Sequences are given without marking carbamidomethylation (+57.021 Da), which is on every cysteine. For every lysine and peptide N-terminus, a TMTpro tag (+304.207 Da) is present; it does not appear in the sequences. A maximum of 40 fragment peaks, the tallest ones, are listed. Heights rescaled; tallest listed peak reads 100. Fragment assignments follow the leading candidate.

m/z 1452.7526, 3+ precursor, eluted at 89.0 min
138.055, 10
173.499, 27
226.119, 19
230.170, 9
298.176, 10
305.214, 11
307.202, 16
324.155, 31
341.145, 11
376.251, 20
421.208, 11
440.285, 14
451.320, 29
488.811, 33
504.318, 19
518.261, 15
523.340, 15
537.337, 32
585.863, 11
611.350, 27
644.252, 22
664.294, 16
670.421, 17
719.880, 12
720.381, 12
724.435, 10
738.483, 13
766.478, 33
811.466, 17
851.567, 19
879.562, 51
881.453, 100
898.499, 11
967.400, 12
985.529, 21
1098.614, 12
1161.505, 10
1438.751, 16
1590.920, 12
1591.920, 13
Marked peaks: 451.320 = y1 +K, 611.350 = y2 +C, 724.435 = y3 +I, 811.466 = y4 +S, 898.499 = y5 +S, 985.529 = y6 +S, 1098.614 = y7 +L, 1438.751 = y10 +PQD, 719.880 = y10++, 881.453 = y13++ +PPE, 376.251 = b1 +A, 766.478 = b5-CH4SO, 879.562 = b6-CH4SO, 1590.920 = b13-CH4SO, 298.176 = int. PIS, 324.155 = int. PPE, 341.145 = int. PQD, 421.208 = int. PPPE, 518.261 = int. PPPPE, 644.252 = int. PQSSED, 664.294 = int. PPEPQD, 305.214 = tag ion, 720.381 = y10++ iso1, 1591.920 = b13-CH4SO iso1
Leading candidate: APM(ox)PLLPPPPPPEPQSSEDPISPPEPQDLSSSICK
Certainty: 0.90
Competing matches: none
PTMs: oxidation on M3
Calculated monoisotopic mass: 4355.2202 Da
Error: +3.6 ppm
Explained intensity: 65%
Bond coverage: 10 of 34
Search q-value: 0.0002
Organism: Rattus norvegicus

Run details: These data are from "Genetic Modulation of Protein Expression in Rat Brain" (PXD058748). This one is from Rattus norvegicus. Experimental condition: material: whole brain. Enzyme used for proteolysis: trypsin. For these measurements the instrument was Orbitrap Fusion and fragmentation was done by HCD.